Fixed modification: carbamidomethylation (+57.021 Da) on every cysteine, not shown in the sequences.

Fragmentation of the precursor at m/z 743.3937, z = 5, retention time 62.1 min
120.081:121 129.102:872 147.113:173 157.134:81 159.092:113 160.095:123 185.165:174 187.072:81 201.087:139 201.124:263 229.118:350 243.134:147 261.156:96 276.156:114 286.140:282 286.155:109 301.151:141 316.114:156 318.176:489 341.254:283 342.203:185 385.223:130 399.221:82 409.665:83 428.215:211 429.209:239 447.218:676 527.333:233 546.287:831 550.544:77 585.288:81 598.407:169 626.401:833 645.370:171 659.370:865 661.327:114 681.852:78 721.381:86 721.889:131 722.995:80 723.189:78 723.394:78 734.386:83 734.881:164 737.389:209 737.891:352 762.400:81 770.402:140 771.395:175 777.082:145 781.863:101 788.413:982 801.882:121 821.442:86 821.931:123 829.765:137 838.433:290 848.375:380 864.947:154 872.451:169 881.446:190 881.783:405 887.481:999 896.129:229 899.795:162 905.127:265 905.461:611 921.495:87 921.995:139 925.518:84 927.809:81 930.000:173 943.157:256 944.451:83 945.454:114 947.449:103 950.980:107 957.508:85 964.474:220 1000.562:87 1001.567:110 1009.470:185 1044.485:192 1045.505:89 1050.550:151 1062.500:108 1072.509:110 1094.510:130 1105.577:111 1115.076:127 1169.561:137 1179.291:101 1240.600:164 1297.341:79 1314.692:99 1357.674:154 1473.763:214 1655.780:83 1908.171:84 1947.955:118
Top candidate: KLVWVPSDKSGFEPASLKEEVGEEAIVELVENGK [0.98]
Modifications: none | Monoisotopic mass: 3711.9247 Da | Backbone bonds with an ion: 17 of 33 | Protein: Myosin-9 (MYH9, P35579) | Organism: Homo sapiens | Observed mass: 3711.932 Da | Order not fixed by the main ion series: K1-V3, P6-D8, K9-E13, P14-S16, K18-E23, N32-G33
Peaks accounted for: 147.11 = y1; 318.18 = y3; 447.22 = y4; 546.29 = y5; 659.37 = y6; 788.41 = y7; 887.48 = y8; 1000.56 = y9; 341.25 = b3; 527.33 = b4; 626.40 = b5; 925.52 = b8; 1473.76 = b13; 737.39 = b13^2; 864.95 = b16^2; 921.50 = b17^2; 838.43 = b23^3; 881.45 = b24^3; 905.13 = b25^3; 129.10 = y1-H2O; 301.15 = y3-NH3; 429.21 = y4-H2O; 770.40 = y7-H2O; 734.39 = y14-H2O^2; 734.88 = y14-NH3^2; 1105.58 = b20-H2O^2; 598.41 = a5; 187.07 = GE internal; 201.09 = EA internal; 201.12 = SL internal; 229.12 = EV internal; 243.13 = EL internal; 286.14 = EVG internal; 286.16 = VW internal; 316.11 = GEE internal; 342.20 = IVE internal; 385.22 = VWV internal; 428.22 = PSDK internal; 120.08 = F immonium; 159.09 = W immonium; 737.89 = b13^2 iso1; 881.78 = b24^3 iso1; 905.46 = b25^3 iso1; 922.00 = b17^2 iso1; 1001.57 = y9 iso1

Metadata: In terms of species, the sample is from Homo sapiens. Sample conditions: clinical group: histologically normal; time: fetal; material: testis; extract: basic reversed-phase peptide fractionation; method: basic reversed-phase fractionation, LTQ Orbitrap Elite; fraction: 09. For digestion, trypsin was used. The fragments were produced by HCD.